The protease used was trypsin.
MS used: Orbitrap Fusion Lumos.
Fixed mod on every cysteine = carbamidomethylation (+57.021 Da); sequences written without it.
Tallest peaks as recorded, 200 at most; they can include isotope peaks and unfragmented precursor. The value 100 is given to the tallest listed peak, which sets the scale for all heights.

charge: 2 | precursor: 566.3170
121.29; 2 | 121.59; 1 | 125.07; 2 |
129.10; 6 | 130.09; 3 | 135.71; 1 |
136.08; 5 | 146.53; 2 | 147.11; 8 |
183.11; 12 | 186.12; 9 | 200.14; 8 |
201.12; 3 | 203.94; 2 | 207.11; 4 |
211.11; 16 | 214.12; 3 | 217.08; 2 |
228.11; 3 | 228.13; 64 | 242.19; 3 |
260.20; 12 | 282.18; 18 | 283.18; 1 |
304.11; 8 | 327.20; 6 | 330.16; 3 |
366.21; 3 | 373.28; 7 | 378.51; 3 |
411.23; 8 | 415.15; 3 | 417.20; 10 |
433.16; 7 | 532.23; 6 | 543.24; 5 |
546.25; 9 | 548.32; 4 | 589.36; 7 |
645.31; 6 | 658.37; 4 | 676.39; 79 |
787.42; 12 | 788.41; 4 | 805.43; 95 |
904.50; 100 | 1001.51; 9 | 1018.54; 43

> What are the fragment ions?
147.11 is y1 +K; 260.20 is y2 +I; 373.28 is y3 +I; 589.36 is y5 +SE; 676.39 is y6 +S; 805.43 is y7 +E; 904.50 is y8 +V; 1018.54 is y9 +N; 228.13 is b2 +LN; 327.20 is b3 +V; 129.10 is y1-H2O; 130.09 is y1-NH3; 242.19 is y2-H2O; 787.42 is y7-H2O; 1001.51 is y9-NH3; 211.11 is b2-NH3; 200.14 is a2; 186.12 is NV-CO internal; 214.12 is NV internal; 217.08 is ES internal; 304.11 is ESS internal; 330.16 is SEI internal; 417.20 is SSEI internal; 433.16 is ESSE internal

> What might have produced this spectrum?
#1 LNVESSEIIK (near certain, 99%)